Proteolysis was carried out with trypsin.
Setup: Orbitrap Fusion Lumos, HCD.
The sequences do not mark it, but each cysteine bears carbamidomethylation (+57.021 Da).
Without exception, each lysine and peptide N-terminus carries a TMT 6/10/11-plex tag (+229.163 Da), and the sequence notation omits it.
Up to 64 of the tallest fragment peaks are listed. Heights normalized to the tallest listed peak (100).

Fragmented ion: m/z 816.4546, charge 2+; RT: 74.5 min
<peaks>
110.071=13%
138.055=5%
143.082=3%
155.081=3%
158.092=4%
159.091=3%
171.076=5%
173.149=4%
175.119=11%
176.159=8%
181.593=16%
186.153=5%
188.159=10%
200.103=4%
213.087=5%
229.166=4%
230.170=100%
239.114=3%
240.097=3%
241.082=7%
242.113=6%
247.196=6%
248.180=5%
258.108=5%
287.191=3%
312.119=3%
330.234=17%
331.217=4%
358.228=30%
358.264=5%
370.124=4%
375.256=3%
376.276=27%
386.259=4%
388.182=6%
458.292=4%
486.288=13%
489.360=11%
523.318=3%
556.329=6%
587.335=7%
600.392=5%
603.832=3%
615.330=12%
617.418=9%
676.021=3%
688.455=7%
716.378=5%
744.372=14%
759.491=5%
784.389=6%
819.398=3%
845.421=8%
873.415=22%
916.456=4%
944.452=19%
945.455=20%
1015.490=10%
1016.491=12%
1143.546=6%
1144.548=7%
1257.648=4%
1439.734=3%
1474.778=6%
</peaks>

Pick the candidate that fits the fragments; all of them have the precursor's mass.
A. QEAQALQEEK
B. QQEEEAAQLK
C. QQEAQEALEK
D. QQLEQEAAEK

B: QQEEEAAQLK.

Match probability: 0.99
Fragment ions:
230.170 → intact tag
358.228 → b1
376.276 → y1
873.415 → b5
945.455 → b6 isotope
944.452 → b6
330.234 → a1
744.372 → b4
486.288 → b2
615.330 → b3
1016.491 → b7 isotope
489.360 → y2
1015.490 → b7
617.418 → y3
845.421 → a5
1144.548 → b8 isotope
587.335 → a3
688.455 → y4
1143.546 → b8
759.491 → y5
716.378 → a4
600.392 → y3-17
358.264 → y1-18
1257.648 → y9-17
916.456 → a6
458.292 → a2